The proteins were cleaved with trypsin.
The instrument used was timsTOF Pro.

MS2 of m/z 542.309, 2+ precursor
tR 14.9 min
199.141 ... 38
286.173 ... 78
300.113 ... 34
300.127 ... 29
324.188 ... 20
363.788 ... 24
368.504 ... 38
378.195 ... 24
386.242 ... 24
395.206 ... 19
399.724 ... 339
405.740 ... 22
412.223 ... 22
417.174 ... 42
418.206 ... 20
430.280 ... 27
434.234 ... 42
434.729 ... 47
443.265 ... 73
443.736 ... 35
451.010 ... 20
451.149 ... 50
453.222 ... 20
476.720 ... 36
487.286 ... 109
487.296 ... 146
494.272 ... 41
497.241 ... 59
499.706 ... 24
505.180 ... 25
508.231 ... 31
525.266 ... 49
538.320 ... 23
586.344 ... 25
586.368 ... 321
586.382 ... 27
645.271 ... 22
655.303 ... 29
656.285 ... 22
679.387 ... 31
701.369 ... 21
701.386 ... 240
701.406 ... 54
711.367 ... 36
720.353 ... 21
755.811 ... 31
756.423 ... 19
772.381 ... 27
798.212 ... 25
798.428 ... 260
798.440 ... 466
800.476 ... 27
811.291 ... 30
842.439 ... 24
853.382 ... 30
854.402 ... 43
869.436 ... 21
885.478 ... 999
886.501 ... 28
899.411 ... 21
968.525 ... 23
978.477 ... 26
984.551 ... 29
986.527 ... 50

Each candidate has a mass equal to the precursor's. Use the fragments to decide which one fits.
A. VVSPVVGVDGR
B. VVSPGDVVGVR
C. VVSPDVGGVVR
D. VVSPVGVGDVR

Candidate C: VVSPDVGGVVR. b and y ions matched in the spectrum: 7 for A, 8 for B, 11 for C and 7 for D.

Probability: 0.99
Peak labels: b2 199.141, b3 286.173, y8^2 399.724, y4 430.280, y9-H2O^2 434.234, y9-NH3^2 434.729, y5 487.296, int(PDVGGV) 525.266, y6 586.368, y7 701.386, b8 711.367, y8 798.440, y9 885.478, y10 984.551